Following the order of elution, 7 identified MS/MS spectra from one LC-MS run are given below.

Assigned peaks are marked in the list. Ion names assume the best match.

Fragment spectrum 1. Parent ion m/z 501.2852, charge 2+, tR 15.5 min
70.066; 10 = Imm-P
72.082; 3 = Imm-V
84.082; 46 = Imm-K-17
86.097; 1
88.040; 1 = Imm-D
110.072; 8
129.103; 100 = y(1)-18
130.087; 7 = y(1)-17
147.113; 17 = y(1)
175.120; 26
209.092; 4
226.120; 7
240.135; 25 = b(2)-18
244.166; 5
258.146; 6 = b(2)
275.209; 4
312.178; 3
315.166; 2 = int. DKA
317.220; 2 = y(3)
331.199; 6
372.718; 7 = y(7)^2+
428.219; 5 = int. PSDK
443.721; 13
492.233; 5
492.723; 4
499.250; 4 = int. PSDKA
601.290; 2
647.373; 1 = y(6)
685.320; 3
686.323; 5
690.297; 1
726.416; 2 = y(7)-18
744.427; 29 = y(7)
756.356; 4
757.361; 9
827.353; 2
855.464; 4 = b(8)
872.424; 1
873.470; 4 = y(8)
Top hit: KEPSDKAVK (confidence 99%)

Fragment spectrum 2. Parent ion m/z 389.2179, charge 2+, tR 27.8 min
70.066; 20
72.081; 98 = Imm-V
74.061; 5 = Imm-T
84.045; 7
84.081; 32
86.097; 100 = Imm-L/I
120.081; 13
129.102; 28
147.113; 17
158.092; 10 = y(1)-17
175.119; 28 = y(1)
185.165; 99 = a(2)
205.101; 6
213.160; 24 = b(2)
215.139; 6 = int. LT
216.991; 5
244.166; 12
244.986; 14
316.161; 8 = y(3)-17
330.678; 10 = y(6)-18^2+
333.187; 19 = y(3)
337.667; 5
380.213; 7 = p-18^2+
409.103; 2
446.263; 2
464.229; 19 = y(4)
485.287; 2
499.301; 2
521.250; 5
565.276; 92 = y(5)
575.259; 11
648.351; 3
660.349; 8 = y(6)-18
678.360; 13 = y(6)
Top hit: VLTMSAR (confidence 99%)
Species: Mus musculus

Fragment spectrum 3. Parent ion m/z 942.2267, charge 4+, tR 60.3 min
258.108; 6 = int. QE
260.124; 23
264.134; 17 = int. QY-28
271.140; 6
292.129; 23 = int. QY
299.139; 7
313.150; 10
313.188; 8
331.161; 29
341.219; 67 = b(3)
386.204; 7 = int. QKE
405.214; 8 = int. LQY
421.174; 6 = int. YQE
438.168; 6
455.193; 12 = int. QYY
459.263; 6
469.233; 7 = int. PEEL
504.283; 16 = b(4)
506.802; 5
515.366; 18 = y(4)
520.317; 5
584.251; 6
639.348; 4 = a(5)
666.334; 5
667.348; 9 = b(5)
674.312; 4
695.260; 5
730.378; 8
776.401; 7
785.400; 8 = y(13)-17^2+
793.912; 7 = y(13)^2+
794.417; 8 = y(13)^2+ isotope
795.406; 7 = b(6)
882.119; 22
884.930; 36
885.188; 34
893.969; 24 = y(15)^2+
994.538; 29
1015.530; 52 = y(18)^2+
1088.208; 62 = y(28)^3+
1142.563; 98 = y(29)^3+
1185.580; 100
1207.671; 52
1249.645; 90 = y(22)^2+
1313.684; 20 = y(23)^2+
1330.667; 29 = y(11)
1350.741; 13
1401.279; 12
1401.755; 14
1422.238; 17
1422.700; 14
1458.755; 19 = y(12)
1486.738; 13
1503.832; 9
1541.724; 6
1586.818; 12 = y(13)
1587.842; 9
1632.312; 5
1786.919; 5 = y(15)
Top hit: VLQYYQESEKPEELGSVTVQKEYSSSFDRVIK (confidence 90%)
Species: Mus musculus

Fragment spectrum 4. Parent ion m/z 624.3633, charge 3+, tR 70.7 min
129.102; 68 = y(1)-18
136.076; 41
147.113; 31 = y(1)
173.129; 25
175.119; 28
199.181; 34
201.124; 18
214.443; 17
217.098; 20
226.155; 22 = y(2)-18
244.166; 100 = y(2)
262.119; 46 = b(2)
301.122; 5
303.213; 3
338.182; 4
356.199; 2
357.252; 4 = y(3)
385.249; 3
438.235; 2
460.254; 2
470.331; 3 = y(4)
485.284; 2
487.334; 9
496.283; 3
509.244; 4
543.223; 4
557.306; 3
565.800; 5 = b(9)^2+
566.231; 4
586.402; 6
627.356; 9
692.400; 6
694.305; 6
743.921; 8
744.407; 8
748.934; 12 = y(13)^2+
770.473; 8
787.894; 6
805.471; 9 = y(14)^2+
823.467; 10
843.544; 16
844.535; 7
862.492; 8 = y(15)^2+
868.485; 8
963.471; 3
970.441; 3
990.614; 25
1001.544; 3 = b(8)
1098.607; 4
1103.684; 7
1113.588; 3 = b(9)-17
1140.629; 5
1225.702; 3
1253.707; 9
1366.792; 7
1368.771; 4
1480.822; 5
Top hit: FNINDRIKELGTLIPK (confidence 99%)

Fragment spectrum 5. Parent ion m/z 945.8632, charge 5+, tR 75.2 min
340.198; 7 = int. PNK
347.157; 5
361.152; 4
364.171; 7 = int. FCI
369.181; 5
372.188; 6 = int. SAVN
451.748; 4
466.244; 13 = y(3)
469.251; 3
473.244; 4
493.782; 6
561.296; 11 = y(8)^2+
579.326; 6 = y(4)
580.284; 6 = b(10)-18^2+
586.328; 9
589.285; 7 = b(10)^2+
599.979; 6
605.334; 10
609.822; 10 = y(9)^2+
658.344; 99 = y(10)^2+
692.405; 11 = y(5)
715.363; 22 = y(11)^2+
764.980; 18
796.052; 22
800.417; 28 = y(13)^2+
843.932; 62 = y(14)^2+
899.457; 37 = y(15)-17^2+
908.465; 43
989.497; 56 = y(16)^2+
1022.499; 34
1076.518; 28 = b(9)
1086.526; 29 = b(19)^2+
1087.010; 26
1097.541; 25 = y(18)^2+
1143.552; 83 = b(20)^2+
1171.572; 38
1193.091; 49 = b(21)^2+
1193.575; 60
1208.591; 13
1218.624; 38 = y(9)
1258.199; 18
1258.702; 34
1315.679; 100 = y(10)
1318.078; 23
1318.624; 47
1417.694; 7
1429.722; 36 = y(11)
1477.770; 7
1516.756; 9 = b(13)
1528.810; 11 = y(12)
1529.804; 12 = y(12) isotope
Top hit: TFTSQHFVQTPNKPDVTNENVFCIYQSAVNPPHYELIYQR (confidence 90%)
Species: Mus musculus

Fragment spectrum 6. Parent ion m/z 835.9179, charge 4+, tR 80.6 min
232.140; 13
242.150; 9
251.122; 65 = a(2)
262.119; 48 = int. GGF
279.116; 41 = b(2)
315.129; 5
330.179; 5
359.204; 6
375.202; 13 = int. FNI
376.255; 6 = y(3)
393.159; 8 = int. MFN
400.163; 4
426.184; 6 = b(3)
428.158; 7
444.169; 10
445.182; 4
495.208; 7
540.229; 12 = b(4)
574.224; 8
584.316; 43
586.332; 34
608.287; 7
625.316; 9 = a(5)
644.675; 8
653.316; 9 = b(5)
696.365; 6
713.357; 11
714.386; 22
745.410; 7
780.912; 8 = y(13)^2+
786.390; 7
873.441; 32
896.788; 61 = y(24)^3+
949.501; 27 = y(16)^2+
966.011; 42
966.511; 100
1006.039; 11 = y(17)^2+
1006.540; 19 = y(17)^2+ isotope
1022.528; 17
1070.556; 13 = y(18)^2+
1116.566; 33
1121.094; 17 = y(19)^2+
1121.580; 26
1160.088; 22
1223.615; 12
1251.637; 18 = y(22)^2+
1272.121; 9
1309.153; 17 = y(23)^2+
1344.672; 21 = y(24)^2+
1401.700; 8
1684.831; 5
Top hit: FMFNIADGGFTELHSLWQNEERAATVTKK (confidence 90%)
Species: Mus musculus

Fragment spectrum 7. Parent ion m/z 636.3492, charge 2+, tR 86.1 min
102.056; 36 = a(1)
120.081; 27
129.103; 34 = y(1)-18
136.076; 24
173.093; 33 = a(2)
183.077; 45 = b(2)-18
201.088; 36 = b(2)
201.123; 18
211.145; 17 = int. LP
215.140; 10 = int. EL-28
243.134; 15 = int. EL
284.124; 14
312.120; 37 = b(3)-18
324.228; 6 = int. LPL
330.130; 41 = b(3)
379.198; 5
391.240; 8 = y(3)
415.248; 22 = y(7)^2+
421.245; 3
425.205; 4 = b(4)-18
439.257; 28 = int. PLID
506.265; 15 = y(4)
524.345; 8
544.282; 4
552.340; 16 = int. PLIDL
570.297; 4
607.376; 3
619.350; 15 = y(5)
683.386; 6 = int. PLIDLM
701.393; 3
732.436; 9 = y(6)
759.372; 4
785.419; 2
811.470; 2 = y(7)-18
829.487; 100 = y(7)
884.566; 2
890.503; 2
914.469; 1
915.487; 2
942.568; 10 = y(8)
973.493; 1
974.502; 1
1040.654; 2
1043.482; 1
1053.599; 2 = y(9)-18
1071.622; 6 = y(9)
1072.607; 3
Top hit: EAELPLIDLMK (confidence 99%)
Species: Mus musculus

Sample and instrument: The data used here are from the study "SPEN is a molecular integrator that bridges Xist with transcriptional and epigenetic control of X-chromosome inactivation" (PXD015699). Organism(s): Mus musculus. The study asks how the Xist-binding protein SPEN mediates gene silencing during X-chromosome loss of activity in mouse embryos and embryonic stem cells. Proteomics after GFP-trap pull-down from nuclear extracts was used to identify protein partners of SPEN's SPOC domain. Recorded for this sample: material: nuclear extract; extract: GFP-trap immunoprecipitate. Protease used: trypsin. Mass spectrometer: Q Exactive HF-X. Fragmentation method: HCD.